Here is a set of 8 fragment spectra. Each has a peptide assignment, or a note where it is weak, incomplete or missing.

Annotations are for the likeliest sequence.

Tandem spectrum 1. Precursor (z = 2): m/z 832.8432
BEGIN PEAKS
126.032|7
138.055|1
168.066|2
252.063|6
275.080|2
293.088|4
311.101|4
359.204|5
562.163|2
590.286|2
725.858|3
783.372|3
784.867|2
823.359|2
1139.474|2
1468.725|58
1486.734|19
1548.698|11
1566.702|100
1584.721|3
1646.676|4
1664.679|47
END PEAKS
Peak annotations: -
Proposed peptides: no confident match
Observed mass: 1663.672 Da

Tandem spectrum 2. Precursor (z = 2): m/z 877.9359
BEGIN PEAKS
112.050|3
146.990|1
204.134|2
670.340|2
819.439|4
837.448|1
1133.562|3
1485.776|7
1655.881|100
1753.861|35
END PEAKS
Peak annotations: -
Proposed peptides: unknown
Observed mass: 1753.857 Da

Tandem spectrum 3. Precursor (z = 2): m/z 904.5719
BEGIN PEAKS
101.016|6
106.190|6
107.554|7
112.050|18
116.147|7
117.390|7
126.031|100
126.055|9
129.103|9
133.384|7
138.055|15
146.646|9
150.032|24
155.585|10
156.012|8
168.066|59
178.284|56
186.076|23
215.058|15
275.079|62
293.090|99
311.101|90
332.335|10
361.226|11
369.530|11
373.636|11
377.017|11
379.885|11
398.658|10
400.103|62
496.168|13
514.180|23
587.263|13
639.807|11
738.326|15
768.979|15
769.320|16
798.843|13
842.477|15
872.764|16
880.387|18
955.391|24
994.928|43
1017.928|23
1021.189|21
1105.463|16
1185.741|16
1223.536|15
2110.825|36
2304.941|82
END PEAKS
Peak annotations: -
Proposed peptides: unassigned
Observed mass: 1807.129 Da

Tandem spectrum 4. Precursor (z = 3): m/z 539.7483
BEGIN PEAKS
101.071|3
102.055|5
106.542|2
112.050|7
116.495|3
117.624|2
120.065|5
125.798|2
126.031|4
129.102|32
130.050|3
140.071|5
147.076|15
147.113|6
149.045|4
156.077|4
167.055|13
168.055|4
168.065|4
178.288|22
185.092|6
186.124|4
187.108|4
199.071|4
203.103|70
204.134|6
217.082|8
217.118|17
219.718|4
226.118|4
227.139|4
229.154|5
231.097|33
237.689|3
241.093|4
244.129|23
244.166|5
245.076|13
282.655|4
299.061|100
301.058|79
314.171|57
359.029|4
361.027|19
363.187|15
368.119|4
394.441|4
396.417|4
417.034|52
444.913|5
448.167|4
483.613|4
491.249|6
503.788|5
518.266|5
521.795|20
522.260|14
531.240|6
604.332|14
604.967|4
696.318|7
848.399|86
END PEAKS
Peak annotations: -
Proposed peptides: no reliable match
Observed mass: 1616.223 Da

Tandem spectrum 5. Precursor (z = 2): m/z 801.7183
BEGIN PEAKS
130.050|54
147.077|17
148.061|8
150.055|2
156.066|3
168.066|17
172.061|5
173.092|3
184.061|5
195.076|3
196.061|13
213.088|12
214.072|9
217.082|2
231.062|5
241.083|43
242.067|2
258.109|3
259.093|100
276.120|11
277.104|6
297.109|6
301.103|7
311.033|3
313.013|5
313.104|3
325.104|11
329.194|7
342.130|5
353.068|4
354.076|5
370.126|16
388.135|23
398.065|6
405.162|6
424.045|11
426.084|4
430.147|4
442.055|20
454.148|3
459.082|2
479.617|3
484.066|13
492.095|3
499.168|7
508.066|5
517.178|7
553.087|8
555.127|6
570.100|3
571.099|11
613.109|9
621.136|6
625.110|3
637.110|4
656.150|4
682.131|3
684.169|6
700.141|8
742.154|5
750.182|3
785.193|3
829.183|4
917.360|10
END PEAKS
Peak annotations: -
Proposed peptides: no confident match
Observed mass: 1601.422 Da

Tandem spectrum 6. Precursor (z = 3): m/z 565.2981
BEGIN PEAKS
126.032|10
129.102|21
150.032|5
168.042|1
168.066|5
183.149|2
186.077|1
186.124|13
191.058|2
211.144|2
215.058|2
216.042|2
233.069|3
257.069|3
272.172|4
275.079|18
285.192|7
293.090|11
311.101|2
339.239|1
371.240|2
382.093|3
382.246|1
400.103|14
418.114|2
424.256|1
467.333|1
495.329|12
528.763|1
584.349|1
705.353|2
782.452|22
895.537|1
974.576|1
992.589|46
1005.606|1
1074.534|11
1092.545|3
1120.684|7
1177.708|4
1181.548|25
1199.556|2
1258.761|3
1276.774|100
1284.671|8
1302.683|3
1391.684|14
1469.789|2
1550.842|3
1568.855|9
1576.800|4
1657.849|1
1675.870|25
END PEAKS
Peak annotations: -
Proposed peptides: no peptide assigned
Observed mass: 1692.872 Da

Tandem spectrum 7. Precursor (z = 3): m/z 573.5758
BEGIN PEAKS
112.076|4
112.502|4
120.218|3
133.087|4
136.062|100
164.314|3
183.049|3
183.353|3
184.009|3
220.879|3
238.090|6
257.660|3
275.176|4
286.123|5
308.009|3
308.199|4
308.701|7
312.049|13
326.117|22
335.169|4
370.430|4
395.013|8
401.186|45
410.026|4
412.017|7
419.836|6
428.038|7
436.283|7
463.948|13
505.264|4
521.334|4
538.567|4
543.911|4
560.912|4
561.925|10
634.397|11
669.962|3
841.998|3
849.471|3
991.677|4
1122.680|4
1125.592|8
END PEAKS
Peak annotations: -
Proposed peptides: not identified
Observed mass: 1717.706 Da

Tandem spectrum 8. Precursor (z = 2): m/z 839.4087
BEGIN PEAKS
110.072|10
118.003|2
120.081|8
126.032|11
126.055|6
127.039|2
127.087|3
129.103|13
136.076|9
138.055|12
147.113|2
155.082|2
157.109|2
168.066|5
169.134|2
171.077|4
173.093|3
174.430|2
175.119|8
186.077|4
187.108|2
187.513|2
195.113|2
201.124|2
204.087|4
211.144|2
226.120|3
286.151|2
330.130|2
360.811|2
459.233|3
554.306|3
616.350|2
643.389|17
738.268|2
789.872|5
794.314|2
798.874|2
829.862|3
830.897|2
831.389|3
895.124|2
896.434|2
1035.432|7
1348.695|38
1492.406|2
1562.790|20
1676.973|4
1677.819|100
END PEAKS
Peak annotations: -
Proposed peptides: none found
Observed mass: 1676.803 Da

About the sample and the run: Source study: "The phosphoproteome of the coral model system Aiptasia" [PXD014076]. The sample under study is from Exaiptasia diaphana. Phosphoproteomics of the sea anemone Aiptasia comparing aposymbiotic (symbiont-free) and symbiotic anemones. The proteins were cleaved with trypsin. The software merged each recognised isotope cluster into one peak at charge 1.